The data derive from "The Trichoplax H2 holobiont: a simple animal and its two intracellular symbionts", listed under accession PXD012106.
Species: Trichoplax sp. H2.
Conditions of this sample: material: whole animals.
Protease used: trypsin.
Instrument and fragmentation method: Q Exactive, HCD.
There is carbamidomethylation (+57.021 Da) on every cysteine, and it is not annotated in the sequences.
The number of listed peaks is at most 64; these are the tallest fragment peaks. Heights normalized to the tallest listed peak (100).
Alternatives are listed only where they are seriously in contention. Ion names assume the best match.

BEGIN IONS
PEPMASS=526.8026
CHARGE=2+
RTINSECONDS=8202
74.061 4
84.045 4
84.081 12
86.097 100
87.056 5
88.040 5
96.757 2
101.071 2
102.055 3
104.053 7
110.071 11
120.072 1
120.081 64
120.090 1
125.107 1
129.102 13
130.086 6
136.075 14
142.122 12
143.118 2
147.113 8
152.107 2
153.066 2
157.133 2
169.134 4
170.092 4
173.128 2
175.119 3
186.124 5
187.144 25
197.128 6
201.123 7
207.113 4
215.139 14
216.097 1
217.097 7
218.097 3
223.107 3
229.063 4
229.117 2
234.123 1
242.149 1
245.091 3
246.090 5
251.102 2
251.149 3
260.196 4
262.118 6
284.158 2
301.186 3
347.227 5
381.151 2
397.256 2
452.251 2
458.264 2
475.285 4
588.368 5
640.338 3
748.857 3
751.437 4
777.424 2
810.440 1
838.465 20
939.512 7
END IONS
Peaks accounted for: 74.06 is Imm-T, 84.05 is Imm-Q-NH3, 84.08 is Imm-K-NH3, 86.10 is Imm-L/I, 101.07 is Imm-Q, 129.10 is y1-H2O, 130.09 is y1-NH3, 136.08 is Imm-Y, 147.11 is y1, 173.13 is int. SL-CO, 187.14 is a2, 197.13 is b2-H2O, 201.12 is int. SL, 215.14 is b2, 216.10 is int. QS, 223.11 is int. SY-CO, 242.15 is int. LQ, 251.10 is int. SY, 260.20 is y2, 284.16 is b3-H2O, 347.23 is y3, 458.26 is y4-NH3, 475.29 is y4, 588.37 is y5, 751.44 is y6, 838.47 is y7, 939.51 is y8
Peptide candidates:
1) ITSYLQSLK | 99%
Mods: none; Elemental formula: C48H81N11O15; Error: -0.7 ppm; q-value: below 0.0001; Neutral mass: 1051.591 Da; Order not fixed by the main ion series: none